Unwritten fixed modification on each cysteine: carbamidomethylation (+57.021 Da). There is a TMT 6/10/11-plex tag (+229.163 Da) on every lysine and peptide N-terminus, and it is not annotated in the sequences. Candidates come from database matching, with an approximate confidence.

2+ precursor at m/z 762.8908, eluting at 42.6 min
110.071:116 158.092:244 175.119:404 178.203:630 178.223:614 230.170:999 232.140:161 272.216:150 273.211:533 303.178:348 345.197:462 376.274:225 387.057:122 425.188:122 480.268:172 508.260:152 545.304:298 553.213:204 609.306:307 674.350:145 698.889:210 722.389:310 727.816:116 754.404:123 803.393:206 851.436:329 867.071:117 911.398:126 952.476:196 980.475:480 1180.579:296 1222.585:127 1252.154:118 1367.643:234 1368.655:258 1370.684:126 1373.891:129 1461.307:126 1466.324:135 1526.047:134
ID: DYTIEEIEAGR
ID confidence: confident
Modifications: only the fixed ones; Formula: C63[13C]4H106N15[15N]O24; Precursor mass error: +0.0 ppm; Intensity explained: 55%; From protein: Dysferlin (Dysf, Q9ESD7); Protein's organism: Mus musculus; Neutral mass: 1523.767 Da; Order not shown by the fragments: I7-E8
Fragment matches: y1-NH3 158.092 | y1 175.119 | whole tag 230.170 | y2 232.140 | y3 303.178 | b1 345.197 | a2 480.268 | b2 508.260 | y5 545.304 | b3 609.306 | y6 674.350 | b4 722.389 | y7 803.393 | b5 851.436 | a6 952.476 | b6 980.475 | y10 1180.579 | b8 1222.585

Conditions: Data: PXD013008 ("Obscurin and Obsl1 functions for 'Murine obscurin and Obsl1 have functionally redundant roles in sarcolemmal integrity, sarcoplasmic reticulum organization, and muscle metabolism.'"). The biological source of the sample is Mus musculus. Experimental condition: run type: fraction series; material: tibialis anterior muscle. Proteins were digested with trypsin. MS/MS on LTQ Orbitrap Elite, fragmentation by HCD.